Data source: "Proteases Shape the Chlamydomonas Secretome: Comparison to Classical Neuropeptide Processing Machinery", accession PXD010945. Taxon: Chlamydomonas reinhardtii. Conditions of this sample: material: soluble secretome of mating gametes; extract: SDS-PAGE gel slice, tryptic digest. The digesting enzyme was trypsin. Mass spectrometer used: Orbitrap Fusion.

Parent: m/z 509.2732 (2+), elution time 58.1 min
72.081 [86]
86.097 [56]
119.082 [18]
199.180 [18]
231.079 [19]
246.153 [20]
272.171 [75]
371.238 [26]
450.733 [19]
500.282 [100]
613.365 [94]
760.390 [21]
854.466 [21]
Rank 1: VGTM(ox)IEVPR [secure, 99%]
Elemental formula: C43H76N12O14S | Error: -0.6 ppm | Bonds covered: 4 of 8 | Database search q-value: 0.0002 | Neutral mass: 1016.532 Da | Order not fixed by the main ion series: V1-M4, P8-R9
Peak identities: y4 at 500.282, y5 at 613.365, V immonium at 72.081, y2 at 272.171, L/I immonium at 86.097, y3 at 371.238, y8-CH4SO at 854.466, y8-H2O++ at 450.733